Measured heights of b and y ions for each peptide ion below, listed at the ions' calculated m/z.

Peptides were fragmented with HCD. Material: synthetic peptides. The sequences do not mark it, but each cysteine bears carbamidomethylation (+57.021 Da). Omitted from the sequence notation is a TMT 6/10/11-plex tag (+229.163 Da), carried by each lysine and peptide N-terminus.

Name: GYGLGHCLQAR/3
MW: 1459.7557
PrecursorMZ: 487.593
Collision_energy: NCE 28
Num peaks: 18
175.119 12 y1+
246.156 7 y2+
324.168 3 y5++
374.215 22 y3+
392.698 52 y6++
407.724 46 b6++
421.208 18 y7++
487.299 97 y4+
507.276 27 b3+
544.281 7 b8++
608.311 12 b9++
620.361 26 b4+
643.829 8 b10++
647.329 100 y5+
677.382 93 b5+
784.388 8 y6+
814.441 7 b6+
841.410 9 y7+

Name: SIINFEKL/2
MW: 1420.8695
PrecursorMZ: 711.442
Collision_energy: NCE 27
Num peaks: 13
317.202 32 b1+
430.286 39 b2+
489.360 42 y2+
543.370 43 b3+
618.402 26 y3+
645.895 100 b7++
657.413 24 b4+
765.471 23 y4+
804.482 9 b5+
879.514 43 y5+
933.524 30 b6+
992.598 30 y6+
1105.682 14 y7+

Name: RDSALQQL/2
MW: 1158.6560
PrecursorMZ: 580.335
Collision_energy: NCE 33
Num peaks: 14
132.102 6 y1+
260.160 14 y2+
330.187 4 b4++
386.271 2 b1+
386.729 13 b5++
388.219 3 y3+
450.759 62 b6++
501.298 42 b2+
514.788 100 b7++
588.330 2 b3+
659.372 8 y6+
772.451 17 b5+
900.510 33 b6+
1028.569 3 b7+

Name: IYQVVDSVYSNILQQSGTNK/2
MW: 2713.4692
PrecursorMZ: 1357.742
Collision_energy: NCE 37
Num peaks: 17
343.254 72 b1+
376.276 31 y1+
490.319 28 y2+
506.318 49 b2+
591.366 13 y3+
634.376 100 b3+
648.388 37 y4+
733.445 71 b4+
735.420 50 y5+
832.513 39 b5+
863.478 35 y6+
947.540 80 b6+
991.537 24 y7+
1034.572 34 b7+
1104.621 28 y8+
1133.640 13 b8+
1418.780 9 y11+

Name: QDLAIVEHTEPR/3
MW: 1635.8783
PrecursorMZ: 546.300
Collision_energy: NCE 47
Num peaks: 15
175.119 26 y1+
272.172 88 y2+
320.164 4 y5++
358.229 16 b1+
401.214 3 y3+
473.256 100 b2+
502.262 15 y4+
586.340 52 b3+
639.321 11 y5+
640.336 4 y11++
657.377 59 b4+
768.363 6 y6+
770.461 12 b5+
867.432 3 y7+
869.529 2 b6+

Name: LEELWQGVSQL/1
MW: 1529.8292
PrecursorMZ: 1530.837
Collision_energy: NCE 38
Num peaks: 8
343.254 19 b1+
472.297 35 b2+
601.339 100 b3+
714.424 64 b4+
900.503 20 b5+
1028.561 15 b6+
1085.583 15 b7+
1184.651 3 b8+

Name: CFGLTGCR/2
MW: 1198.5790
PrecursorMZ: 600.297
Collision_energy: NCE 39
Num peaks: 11
175.119 100 y1+
390.201 61 b1+
392.171 9 y3+
493.219 8 y4+
537.269 26 b2+
594.291 92 b3+
663.324 19 y6+
707.375 36 b4+
808.422 15 b5+
810.393 21 y7+
865.444 8 b6+

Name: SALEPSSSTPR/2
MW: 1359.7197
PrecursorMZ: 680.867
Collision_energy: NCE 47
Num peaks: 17
175.119 43 y1+
272.172 51 y2+
317.202 69 b1+
373.219 7 y3+
388.239 100 b2+
460.251 4 y4+
501.323 66 b3+
547.283 5 y5+
630.366 88 b4+
634.315 3 y6+
727.419 3 b5+
731.368 37 y7+
814.451 4 b6+
860.411 3 y8+
901.483 3 b7+
973.495 2 y9+
1044.532 2 y10+

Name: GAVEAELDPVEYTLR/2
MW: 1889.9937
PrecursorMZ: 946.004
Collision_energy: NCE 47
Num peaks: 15
175.119 78 y1+
287.192 64 b1+
288.203 16 y2+
358.229 100 b2+
389.251 8 y3+
457.297 47 b3+
552.314 27 y4+
586.340 71 b4+
657.377 37 b5+
681.357 4 y5+
780.425 2 y6+
786.419 40 b6+
877.478 60 y7+
899.504 5 b7+
1014.531 25 b8+